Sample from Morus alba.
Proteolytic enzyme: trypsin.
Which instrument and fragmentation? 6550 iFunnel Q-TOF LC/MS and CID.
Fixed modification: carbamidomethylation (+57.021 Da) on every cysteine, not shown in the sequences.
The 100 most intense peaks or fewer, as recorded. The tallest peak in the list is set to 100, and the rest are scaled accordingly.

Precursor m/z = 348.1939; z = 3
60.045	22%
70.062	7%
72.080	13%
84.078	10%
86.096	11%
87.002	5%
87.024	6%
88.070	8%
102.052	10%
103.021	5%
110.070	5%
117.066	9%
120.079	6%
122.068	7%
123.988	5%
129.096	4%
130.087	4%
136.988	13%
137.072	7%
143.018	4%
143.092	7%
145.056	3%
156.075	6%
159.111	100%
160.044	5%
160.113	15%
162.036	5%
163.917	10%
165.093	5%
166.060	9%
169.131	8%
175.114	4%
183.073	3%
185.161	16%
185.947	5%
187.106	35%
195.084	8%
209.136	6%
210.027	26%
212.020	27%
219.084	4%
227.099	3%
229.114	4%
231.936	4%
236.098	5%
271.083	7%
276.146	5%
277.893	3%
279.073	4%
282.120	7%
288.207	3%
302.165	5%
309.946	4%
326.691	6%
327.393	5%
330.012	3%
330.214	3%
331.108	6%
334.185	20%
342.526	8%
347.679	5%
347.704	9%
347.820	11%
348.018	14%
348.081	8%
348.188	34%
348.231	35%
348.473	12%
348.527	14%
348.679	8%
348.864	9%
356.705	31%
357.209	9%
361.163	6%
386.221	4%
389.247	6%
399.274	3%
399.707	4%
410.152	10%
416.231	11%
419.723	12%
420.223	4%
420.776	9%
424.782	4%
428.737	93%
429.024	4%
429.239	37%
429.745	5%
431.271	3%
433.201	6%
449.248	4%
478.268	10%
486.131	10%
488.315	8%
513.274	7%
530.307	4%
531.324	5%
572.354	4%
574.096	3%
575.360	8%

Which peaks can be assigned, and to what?
159.111  a2
428.737  y8++
429.239  y8++ 13C
187.106  b2
348.188  parent+++
356.705  y6++
60.045  a1
160.113  a2 13C
72.080  immonium V
419.723  y8-H2O++
86.096  immonium L/I
478.268  y9++
357.209  y6++ 13C
575.360  y5
488.315  y4
282.120  SGH internal
389.247  y3
110.070  immonium H
429.745  y8++ 13C2
420.223  y8-H2O++ 13C
288.207  y2

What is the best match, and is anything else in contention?
SVSGHSVTLR
How sure: 99%